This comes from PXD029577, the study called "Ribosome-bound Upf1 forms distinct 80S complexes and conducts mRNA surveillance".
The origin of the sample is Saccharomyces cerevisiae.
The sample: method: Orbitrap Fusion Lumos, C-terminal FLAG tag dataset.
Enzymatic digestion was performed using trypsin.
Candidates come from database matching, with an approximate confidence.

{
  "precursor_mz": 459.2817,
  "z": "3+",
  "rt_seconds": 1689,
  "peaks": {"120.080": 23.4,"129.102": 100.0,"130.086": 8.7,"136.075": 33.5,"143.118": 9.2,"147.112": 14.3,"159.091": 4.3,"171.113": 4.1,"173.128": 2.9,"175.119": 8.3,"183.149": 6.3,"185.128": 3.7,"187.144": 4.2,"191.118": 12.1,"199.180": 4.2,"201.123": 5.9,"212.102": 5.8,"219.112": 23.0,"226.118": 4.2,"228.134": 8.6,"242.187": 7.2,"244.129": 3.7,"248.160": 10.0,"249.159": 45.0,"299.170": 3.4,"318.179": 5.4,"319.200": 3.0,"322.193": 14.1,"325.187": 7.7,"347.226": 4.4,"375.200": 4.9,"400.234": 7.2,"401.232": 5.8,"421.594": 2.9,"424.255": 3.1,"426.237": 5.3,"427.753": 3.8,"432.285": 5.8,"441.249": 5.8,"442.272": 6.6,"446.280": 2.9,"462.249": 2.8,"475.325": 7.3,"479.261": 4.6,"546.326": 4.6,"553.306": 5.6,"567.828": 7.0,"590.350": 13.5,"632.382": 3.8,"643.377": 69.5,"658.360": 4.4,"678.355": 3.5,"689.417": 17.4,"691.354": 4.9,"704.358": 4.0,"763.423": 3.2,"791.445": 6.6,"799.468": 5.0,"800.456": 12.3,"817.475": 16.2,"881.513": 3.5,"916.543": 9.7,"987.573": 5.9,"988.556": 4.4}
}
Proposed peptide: LKFAVQVDKVTK
Match probability: 99%
PTMs: none | Chemical formula: C64H110N16O17 | Calculated monoisotopic mass: 1374.8235 Da | Backbone bonds with an ion: 10 of 11
What each peak is: {"120.080": "imm(F)", "129.102": "y1-H2O+", "130.086": "y1-NH3+", "147.112": "y1+", "242.187": "b2+", "248.160": "y2+", "299.170": "int AVQ", "318.179": "int FAV", "347.226": "y3+", "400.234": "y7-H2O++", "475.325": "y4+", "567.828": "y10++", "590.350": "y5+", "689.417": "y6+", "799.468": "y7-H2O+", "800.456": "y7-NH3+", "817.475": "y7+", "916.543": "y8+", "987.573": "y9+"}